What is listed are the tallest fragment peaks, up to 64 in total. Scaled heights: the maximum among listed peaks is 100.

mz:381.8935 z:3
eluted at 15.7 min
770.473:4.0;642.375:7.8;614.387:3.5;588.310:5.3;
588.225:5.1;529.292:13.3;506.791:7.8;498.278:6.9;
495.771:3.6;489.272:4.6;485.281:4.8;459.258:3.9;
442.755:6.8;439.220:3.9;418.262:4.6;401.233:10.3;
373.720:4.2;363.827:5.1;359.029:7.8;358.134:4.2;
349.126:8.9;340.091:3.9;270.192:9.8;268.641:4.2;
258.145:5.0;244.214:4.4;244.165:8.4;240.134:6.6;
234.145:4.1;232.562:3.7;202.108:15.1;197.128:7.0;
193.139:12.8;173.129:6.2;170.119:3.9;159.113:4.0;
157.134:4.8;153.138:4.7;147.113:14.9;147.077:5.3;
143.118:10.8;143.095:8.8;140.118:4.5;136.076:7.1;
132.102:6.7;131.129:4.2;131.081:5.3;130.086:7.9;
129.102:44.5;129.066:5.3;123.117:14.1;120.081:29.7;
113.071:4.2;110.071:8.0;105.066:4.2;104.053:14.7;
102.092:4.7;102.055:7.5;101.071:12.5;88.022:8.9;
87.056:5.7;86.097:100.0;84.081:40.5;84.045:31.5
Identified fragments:
132.102  y1 +I
270.192  b2 +RL
401.233  b3 +M
529.292  b4 +Q
642.375  b5 +I
770.473  b6 +K
506.791  b8++ +NQ
498.278  b8-NH3++
84.045  Q-NH3 immonium
84.081  K-NH3 immonium
86.097  L/I immonium
87.056  N immonium
101.071  Q immonium
104.053  M immonium
Peptide: RLMQIKNQI, probability 0.99
PTMs: none
Formula: C49H90N16O13S
Monoisotopic mass: 1142.6594 Da
Precursor mass error: -0.6 ppm
Share of listed intensity explained: 42%
Cleavages seen: 6 of 8
Species: Homo sapiens
Observed mass: 1142.659 Da
Stretches of unproven order: R1-L2, N7-Q8

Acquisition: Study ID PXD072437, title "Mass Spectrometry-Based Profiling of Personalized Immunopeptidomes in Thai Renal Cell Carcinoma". Sample species: Homo sapiens. Conditions of this sample: material: kidney tumour tissue; clinical group: renal cell carcinoma; extract: HLA class I immunopeptides (W6/32 immunoprecipitation); fraction: 2. Protease digestion: not performed. Acquisition instrument: Q Exactive HF.